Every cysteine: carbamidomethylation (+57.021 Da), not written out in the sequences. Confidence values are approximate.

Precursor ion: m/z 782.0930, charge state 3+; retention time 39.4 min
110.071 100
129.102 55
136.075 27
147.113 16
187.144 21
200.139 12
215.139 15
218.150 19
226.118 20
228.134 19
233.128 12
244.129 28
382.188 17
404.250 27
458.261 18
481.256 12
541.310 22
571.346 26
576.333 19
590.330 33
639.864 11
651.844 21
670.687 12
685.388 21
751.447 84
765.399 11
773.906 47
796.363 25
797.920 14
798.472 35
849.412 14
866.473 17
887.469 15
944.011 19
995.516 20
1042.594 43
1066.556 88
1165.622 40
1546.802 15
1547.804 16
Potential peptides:
  LTDKINIPFHVAEDPLHSVAK, 99%
Formula: C107H170N28O31
Monoisotopic mass: 2343.2587 Da
Mass error: -0.6 ppm
Share of listed intensity explained: 87%
Cleavages seen: 15 of 20
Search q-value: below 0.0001
Taxon: Prevotella intermedia
Peak assignments: 110.071 imm(H), 129.102 y1-18, 147.113 y1, 187.144 a2, 200.139 y2-18, 215.139 b2, 218.150 y2, 228.134 int IN, 244.129 int DK, 382.188 int PFH, 404.250 y4, 458.261 b4, 481.256 int PFHV, 541.310 y5, 571.346 b5, 590.330 b10^2, 639.864 b11^2, 651.844 y12^2, 685.388 b6, 751.447 y7, 765.399 y14-17^2, 773.906 y14^2, 798.472 b7, 866.473 y8, 887.469 y16^2, 944.011 y17^2, 995.516 y9, 1042.594 b9, 1066.556 y10, 1165.622 y11, 1546.802 y14, 1547.804 y14 iso1

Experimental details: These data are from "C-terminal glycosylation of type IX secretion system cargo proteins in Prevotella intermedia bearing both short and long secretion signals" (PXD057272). Biological source: Prevotella intermedia ATCC 25611 = DSM 20706. Conditions of this sample: strain: ATCC 25611; medium: brain-heart infusion and tryptic soy broth with hemin, vitamin K and cysteine; time: 24 h growth. Protein digestion was performed with trypsin. Which instrument? Orbitrap Fusion Lumos.